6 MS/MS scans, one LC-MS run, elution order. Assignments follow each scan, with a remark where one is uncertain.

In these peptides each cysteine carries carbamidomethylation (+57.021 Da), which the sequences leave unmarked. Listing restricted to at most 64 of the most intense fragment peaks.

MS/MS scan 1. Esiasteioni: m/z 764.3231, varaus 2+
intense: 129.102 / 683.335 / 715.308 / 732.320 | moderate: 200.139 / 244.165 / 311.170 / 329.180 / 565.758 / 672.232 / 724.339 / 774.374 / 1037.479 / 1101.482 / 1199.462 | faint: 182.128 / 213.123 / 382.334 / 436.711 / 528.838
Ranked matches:
#1 KAEPSEVDM[+15.9949]NS[+79.9663]PK | 85%
#2 KAEPS[+79.9663]EVDM[+15.9949]NSPK | 5%
These differ only in where the modification sits.
Modified residues: oxidation on M9 and phosphorylation on S11; Precursor error: -0.5 ppm; Backbone bonds with an ion: 3 of 12; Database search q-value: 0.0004; Species: Homo sapiens; Order not shown by the fragments: K1-A2, P4-S11, P12-K13
Assigned peaks for the first candidate:
129.102,y1-H2O
182.128,b2-H2O
200.139,b2
244.165,y2
311.170,b3-H2O
329.180,b3
732.320,p-CH4SO++
1101.482,y10-H3PO4
1199.462,y10

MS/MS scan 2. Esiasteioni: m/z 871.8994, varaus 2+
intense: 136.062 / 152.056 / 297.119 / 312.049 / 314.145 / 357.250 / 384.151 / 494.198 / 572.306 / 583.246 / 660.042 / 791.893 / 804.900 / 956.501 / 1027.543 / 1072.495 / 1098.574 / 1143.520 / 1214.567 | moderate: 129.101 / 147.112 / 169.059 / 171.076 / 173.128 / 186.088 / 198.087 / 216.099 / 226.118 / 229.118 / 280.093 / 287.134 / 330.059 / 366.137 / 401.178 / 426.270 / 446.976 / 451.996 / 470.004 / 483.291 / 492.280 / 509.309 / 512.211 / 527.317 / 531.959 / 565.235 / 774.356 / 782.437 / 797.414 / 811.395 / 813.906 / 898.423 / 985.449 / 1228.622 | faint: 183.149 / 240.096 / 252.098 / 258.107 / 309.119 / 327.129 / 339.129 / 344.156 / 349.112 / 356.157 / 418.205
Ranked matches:
#1 QGQSQAASSSSVTS[+79.9663]PIK | 95%
Modified residues: phosphorylation on S14; Precursor error: -2.4 ppm; Backbone bonds with an ion: 11 of 16; Species: Homo sapiens; Order not shown by the fragments: Q1-G2, S11-S14, P15-I16
Assigned peaks:
129.101,y1-H2O
147.112,y1
169.059,b2-NH3
186.088,b2
287.134,internal-SQA
297.119,b3-NH3
314.145,b3
344.156,internal-QSQ
357.250,y3
384.151,b4-NH3
401.178,b4
426.270,y4-H3PO4
512.211,b5-NH3
527.317,y5-H3PO4
583.246,b6-NH3
811.395,y7
898.423,y8
985.449,y9
1072.495,y10
1143.520,y11
1214.567,y12

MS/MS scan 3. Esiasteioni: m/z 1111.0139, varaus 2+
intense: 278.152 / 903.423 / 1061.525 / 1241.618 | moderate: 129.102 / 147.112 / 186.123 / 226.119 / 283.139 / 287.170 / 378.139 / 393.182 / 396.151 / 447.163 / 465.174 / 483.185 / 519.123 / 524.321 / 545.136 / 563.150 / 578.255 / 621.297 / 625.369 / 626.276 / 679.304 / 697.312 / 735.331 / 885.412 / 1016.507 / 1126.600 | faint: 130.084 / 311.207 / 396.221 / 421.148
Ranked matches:
#1 [-17.0265]-QNSTS[+79.9663]LTGKPGALPANLDDMK | 40%
#2 [-17.0265]-QNS[+79.9663]TSLTGKPGALPANLDDMK | 30%
#3 [-17.0265]-QNST[+79.9663]SLTGKPGALPANLDDMK | 25%
These differ only in where the modification sits.
Species: Homo sapiens
Assigned peaks for the first candidate:
129.102,y1-H2O
130.084,y1-NH3
147.112,y1
186.123,internal-GK
226.119,internal-PGA
278.152,y2
283.139,internal-PAN
287.170,internal-TGK
393.182,y3
396.151,b4-H2O
396.221,internal-LPAN
483.185,b5-H3PO4
563.150,b5-H2O
621.297,y5
626.276,internal-PANLDD
697.312,b7-H3PO4
735.331,y6
885.412,y8-H2O
903.423,y8
1016.507,y9
1241.618,y12

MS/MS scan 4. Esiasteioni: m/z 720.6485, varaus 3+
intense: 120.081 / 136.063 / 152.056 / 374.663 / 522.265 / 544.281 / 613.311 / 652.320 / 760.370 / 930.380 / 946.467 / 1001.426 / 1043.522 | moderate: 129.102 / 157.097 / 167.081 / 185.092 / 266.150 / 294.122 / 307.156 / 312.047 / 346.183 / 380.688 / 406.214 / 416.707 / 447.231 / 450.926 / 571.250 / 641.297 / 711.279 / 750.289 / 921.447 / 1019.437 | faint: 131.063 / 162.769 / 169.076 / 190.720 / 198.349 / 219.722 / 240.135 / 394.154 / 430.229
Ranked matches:
#1 [-17.0265]-QAPFRS[+79.9663]PTAPSVFS[+79.9663]PTGNR | 99%
Modified residues: cyclisation to pyroglutamate on the N-terminus, phosphorylation on S6 and phosphorylation on S14; Precursor error: -0.1 ppm; Backbone bonds with an ion: 6 of 18; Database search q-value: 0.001; Species: Homo sapiens; Order not shown by the fragments: Q1-S6, P7-A9, P10-F13, G17-R19
Assigned peaks:
120.081,imm F
157.097,internal-PS-CO
167.081,internal-PS-H2O
185.092,internal-PS
307.156,y6-H3PO4++
346.183,y3
380.688,y7-H3PO4++
430.229,y8-H3PO4++
447.231,y4
522.265,y10-H3PO4++
544.281,y5
571.250,y10++
613.311,y6-H3PO4
652.320,b6-H3PO4
711.279,y6
750.289,b6
760.370,y7-H3PO4
921.447,b9-H3PO4
930.380,b8-H2O
946.467,y9-H3PO4
1001.426,b9-H2O
1019.437,b9
1043.522,y10-H3PO4

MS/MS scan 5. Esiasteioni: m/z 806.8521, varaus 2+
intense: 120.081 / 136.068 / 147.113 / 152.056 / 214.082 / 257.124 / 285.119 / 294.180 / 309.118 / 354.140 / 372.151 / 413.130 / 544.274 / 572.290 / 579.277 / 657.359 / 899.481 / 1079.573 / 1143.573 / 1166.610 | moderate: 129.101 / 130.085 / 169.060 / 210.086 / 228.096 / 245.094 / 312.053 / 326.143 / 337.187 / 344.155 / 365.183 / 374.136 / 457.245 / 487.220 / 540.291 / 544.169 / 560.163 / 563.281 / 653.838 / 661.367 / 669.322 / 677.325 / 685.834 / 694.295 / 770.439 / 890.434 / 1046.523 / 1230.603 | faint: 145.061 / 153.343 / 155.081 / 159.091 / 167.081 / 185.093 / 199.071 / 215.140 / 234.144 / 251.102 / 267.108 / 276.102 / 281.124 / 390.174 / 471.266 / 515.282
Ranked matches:
#1 SGS[+79.9663]ASPM[+15.9949]ELLSYFK | 98%
Modified residues: phosphorylation on S3 and oxidation on M7; Precursor error: +0.3 ppm; Backbone bonds with an ion: 11 of 13; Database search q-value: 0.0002; Species: Homo sapiens; Order not shown by the fragments: S1-G2, S3-A4
Assigned peaks:
120.081,imm F
129.101,y1-H2O
130.085,y1-NH3
145.061,b2
147.113,y1
167.081,internal-SP-H2O
185.093,internal-SP
214.082,b3-H3PO4
245.094,internal-PM[+15.9949]
251.102,internal-SY
285.119,b4-H3PO4
294.180,y2
372.151,b5-H3PO4
374.136,internal-PM[+15.9949]E
457.245,y3
487.220,internal-PM[+15.9949]EL
540.291,y9-CH4SO++
544.274,y4
563.281,y9-H2O++
572.290,y9++
657.359,y5
685.834,y12-H3PO4++
770.439,y6
899.481,y7
1046.523,y8
1079.573,y9-CH4SO
1143.573,y9
1166.610,y10-CH4SO
1230.603,y10

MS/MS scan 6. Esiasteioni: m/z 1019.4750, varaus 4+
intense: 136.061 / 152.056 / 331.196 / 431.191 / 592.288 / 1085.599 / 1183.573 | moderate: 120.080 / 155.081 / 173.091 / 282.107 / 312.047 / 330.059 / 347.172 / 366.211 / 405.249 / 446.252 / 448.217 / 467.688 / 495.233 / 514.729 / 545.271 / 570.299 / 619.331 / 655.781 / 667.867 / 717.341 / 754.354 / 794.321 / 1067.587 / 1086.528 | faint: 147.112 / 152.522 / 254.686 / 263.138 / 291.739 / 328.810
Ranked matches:
#1 QAFTPSSTMMEVFLQEKS[+79.9663]PAVATSTAAPPPPSS[+79.9663]PLPSK | 30%
#2 QAFTPSSTMMEVFLQEKSPAVATS[+79.9663]TAAPPPPSS[+79.9663]PLPSK | 5%
#3 QAFTPSSTMMEVFLQEKS[+79.9663]PAVATSTAAPPPPS[+79.9663]SPLPSK | 5%
#4 something else | 60%
These differ only in where the modification sits.
Assigned peaks for the first candidate:
120.080,imm F
147.112,y1
155.081,internal-AT-H2O
173.091,internal-AT
331.196,y3
347.172,b3
431.191,b4-NH3
446.252,y9-H3PO4++
448.217,b4
495.233,y9++
545.271,b5
592.288,y11++
1085.599,y11-H3PO4
1086.528,y10
1183.573,y11

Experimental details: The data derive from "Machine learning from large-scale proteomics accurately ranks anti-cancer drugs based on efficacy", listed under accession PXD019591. Sample species: Homo sapiens. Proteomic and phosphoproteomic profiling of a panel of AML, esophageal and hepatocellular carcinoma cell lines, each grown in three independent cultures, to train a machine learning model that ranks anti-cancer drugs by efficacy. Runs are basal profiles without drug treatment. Recorded for this sample: material: cancer cell line. Proteins were proteolysed with trypsin. Which instrument? Q Exactive Plus.